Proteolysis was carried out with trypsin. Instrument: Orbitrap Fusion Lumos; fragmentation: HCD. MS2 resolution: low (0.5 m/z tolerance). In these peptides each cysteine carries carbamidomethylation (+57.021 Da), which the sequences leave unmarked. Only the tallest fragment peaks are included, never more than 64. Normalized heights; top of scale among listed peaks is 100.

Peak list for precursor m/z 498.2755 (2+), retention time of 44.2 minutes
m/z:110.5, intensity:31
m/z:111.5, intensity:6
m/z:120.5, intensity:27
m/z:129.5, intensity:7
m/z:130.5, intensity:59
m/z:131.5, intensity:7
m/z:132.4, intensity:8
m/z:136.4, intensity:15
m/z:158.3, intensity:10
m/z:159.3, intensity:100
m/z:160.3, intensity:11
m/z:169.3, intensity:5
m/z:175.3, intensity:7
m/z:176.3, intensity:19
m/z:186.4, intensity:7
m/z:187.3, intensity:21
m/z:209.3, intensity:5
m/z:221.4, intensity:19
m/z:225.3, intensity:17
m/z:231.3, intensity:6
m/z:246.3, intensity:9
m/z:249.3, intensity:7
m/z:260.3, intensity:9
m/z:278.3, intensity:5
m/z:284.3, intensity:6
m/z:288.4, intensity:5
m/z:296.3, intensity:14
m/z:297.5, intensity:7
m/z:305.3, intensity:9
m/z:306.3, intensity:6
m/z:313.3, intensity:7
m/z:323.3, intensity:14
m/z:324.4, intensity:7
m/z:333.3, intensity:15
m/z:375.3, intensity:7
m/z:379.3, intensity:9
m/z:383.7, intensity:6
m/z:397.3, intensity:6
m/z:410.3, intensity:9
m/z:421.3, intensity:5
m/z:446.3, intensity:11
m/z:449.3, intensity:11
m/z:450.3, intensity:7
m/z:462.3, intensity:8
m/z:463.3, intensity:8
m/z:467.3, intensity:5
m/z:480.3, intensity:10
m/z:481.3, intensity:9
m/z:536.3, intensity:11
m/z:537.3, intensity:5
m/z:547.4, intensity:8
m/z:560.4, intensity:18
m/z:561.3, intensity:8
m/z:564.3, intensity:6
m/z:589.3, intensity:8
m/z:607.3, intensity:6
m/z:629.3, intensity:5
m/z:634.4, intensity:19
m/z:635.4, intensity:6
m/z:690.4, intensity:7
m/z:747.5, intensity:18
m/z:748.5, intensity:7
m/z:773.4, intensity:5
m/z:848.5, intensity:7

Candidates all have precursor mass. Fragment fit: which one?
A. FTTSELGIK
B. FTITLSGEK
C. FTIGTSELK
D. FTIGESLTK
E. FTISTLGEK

E, that is, FTISTLGEK. Match counts for b and y ions: 5 for A, 6 for B, 6 for C, 6 for D and 8 for E.

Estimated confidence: high, 99%
Annotated peaks: {"231.3": "b2-H2O", "249.3": "b2", "333.3": "y3", "421.3": "a4", "446.3": "y4", "449.3": "b4", "547.4": "y5", "634.4": "y6", "747.5": "y7", "748.5": "y7 isotope", "848.5": "y8"}